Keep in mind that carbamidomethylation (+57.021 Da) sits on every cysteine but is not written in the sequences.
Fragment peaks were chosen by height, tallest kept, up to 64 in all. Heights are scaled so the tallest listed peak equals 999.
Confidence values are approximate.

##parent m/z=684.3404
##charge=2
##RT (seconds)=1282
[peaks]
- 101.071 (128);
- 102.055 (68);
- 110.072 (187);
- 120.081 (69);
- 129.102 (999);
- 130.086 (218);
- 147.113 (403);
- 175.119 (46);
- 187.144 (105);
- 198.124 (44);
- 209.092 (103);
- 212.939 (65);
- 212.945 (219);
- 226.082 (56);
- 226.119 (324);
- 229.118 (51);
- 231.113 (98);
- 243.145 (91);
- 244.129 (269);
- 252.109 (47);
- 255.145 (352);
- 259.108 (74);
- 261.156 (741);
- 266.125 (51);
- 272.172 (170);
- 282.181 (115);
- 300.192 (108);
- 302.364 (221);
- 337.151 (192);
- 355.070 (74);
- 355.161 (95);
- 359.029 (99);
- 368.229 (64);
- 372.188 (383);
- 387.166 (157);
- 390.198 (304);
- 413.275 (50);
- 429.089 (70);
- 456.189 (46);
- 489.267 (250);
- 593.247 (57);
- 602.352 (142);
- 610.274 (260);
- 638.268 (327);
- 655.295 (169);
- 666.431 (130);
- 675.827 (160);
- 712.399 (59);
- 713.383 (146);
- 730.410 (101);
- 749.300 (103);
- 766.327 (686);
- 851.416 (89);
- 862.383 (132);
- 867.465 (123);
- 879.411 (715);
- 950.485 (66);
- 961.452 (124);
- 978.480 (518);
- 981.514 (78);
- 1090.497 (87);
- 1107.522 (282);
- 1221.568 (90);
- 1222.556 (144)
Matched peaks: 147.113 -> y1, 261.156 -> y2, 390.198 -> y3, 489.267 -> y4, 602.352 -> y5, 730.410 -> y6, 867.465 -> y7, 981.514 -> y8, 259.108 -> b2, 387.166 -> b3, 638.268 -> b5, 766.327 -> b6, 879.411 -> b7, 978.480 -> b8, 1107.522 -> b9, 1221.568 -> b10, 129.102 -> y1-H2O, 130.086 -> y1-NH3, 243.145 -> y2-H2O, 244.129 -> y2-NH3, 372.188 -> y3-H2O, 712.399 -> y6-H2O, 713.383 -> y6-NH3, 749.300 -> b6-NH3, 862.383 -> b7-NH3, 961.452 -> b8-NH3, 1090.497 -> b9-NH3, 231.113 -> a2, 610.274 -> a5, 851.416 -> a7, 950.485 -> a8, 675.827 -> prec-NH3++, 229.118 -> internal VE, 252.109 -> internal NH, 266.125 -> internal HQ, 101.071 -> Q immonium, 102.055 -> E immonium, 110.072 -> H immonium, 120.081 -> F immonium
Rank 1: (-17.03)-QFQNHQLVENK
Confidence: 0.99
Calculated mass: 1366.6630 Da; Share of listed intensity explained: 74%; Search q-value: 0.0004; Observed mass: 1366.666 Da; Residues whose order the peaks leave open: Q1-F2

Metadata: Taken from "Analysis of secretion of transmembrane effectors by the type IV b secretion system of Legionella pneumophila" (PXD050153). The sample material stems from Legionella pneumophila. The proteins had been digested by trypsin. Peptides were fragmented with HCD and the spectra were recorded on Q Exactive.